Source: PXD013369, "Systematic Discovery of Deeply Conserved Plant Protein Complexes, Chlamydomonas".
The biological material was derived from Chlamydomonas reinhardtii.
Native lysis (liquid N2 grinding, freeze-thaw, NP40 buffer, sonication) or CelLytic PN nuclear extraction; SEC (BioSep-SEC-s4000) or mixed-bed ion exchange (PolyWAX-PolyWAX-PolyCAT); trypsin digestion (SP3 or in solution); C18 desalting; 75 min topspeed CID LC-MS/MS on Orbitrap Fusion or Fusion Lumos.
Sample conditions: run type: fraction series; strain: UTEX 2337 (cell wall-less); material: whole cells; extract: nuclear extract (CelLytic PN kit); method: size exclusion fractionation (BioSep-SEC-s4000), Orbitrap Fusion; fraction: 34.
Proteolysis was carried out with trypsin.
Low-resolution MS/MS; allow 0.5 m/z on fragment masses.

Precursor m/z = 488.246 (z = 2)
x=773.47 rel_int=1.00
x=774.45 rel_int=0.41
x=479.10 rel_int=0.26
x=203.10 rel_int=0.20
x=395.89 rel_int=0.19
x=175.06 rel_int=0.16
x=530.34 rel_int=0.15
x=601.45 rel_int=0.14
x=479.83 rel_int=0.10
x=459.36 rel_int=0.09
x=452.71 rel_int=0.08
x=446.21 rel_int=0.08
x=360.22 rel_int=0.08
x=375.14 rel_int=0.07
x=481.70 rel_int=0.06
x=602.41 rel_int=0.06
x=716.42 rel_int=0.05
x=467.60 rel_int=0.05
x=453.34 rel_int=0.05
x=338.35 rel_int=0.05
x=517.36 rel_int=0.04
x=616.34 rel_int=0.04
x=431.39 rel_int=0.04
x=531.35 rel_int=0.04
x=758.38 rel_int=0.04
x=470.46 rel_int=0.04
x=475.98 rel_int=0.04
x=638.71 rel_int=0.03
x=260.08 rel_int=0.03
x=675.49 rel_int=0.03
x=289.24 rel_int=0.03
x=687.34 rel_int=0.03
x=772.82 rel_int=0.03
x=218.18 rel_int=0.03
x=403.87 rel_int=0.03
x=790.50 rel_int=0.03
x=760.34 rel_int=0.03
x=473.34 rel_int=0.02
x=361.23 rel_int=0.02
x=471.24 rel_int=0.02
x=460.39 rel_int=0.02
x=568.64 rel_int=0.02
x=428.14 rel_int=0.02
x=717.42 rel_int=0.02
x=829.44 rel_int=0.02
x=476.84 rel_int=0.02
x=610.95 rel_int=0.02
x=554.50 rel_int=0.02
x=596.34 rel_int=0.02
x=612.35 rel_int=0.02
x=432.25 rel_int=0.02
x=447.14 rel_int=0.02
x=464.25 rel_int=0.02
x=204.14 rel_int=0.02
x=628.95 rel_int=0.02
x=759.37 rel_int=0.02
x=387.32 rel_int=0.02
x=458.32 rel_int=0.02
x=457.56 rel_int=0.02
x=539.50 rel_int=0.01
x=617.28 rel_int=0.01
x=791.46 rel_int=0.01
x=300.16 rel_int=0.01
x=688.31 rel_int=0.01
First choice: AMGDAAVAAAK
How sure: 99%
Modifications: none | Theoretical neutral mass: 974.4855 Da | Intensity explained: 75% | Bond coverage: 10 of 10 | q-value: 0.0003 | Protein match: Biotin carboxylase (CHLRE_08g359350v5, A0A2K3DGE7) | Species: Chlamydomonas reinhardtii | Order not fixed by the main ion series: none
Fragment matches:
175.06,a2+
203.10,b2+
218.18,y2+
260.08,b3+
289.24,y3+
360.22,y4+
361.23,y4+ isotope
375.14,b4+
428.14,b5-H2O+
446.21,b5+
447.14,b5+ isotope
452.71,y10++
459.36,y5+
460.39,y5+ isotope
479.10,precursor-H2O++
517.36,b6+
530.34,y6+
531.35,y6+ isotope
601.45,y7+
602.41,y7+ isotope
616.34,b7+
617.28,b7+ isotope
687.34,b8+
688.31,b8+ isotope
716.42,y8+
717.42,y8+ isotope
758.38,b9+
759.37,b9+ isotope
773.47,y9+
774.45,y9+ isotope
829.44,b10+